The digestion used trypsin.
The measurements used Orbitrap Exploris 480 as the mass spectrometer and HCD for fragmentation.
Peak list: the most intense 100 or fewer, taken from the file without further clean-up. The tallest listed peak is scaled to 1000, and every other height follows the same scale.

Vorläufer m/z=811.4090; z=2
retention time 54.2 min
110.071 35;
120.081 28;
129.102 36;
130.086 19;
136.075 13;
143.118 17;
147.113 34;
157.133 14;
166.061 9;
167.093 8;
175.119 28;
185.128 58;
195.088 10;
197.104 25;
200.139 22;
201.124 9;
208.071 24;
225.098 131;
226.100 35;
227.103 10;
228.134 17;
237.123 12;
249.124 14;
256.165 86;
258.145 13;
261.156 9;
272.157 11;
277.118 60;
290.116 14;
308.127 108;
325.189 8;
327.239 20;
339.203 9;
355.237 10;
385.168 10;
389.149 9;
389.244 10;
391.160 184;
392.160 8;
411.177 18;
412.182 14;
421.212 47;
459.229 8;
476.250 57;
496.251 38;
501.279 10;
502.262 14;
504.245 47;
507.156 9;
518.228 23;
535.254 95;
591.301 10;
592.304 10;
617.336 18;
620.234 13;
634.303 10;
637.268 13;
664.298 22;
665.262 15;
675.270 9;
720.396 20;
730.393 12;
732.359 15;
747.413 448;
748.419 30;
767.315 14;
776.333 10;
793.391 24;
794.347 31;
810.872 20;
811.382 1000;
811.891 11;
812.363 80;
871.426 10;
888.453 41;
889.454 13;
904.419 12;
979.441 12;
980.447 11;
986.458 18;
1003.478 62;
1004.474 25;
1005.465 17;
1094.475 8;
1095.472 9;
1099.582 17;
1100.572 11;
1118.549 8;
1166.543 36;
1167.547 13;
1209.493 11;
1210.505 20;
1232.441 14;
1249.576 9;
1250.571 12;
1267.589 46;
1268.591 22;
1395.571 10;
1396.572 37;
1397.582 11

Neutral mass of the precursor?
Evaluating 2 × (m/z − 1.00728) gives 1620.803 Da.

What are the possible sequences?
LAAVTYN[+0.9840]GVDNNKNK [98%]

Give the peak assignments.
y1 147.11, y2 261.16, y5 617.34, y6 732.36, y8 888.45, y9 1003.48, y10 1166.54, y11 1267.59, y11++ 634.30, b2 185.13, b3 256.17, b4 355.24, y1-H2O 129.10, y1-NH3 130.09, y8-NH3 871.43, y9-NH3 986.46, y11-H2O 1249.58, y11-NH3 1250.57, a2 157.13, a4 327.24, immonium Y 136.08, y8 isotope 889.45, y9 isotope 1004.47, y10 isotope 1167.55, y11 isotope 1268.59